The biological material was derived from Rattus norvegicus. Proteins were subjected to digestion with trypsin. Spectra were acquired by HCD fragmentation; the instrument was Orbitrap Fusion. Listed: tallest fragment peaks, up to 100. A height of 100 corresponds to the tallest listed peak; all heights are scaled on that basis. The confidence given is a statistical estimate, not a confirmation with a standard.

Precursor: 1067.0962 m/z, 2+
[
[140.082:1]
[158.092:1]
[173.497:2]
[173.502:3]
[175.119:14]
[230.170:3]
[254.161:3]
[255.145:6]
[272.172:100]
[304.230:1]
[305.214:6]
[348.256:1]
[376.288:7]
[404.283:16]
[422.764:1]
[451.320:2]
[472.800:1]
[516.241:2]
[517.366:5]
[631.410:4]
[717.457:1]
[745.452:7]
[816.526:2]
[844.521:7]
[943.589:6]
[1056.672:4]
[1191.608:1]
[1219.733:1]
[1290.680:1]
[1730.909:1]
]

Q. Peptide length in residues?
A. Peptide length = 16 residues.

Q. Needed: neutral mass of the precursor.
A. It comes to 2132.178 Da, via (m/z − 1.00728) × 2.

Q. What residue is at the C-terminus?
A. Arginine (R)

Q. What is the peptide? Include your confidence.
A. {"[TMTpro]-VLNNVVIYLLGDEDPR": 0.99}

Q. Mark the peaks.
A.
158.092,y(1)-NH3
175.119,y(1)
254.161,y(2)-H2O
255.145,y(2)-NH3
272.172,y(2)
305.214,cleaved tag
376.288,a(1)
404.283,b(1)
516.241,y(4)
517.366,b(2)
631.410,b(3)
717.457,a(4)
745.452,b(4)
816.526,a(5)
844.521,b(5)
943.589,b(6)
1056.672,b(7)
1219.733,b(8)

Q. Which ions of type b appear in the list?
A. b1, b2, b3, b4, b5, b6, b7 and b8.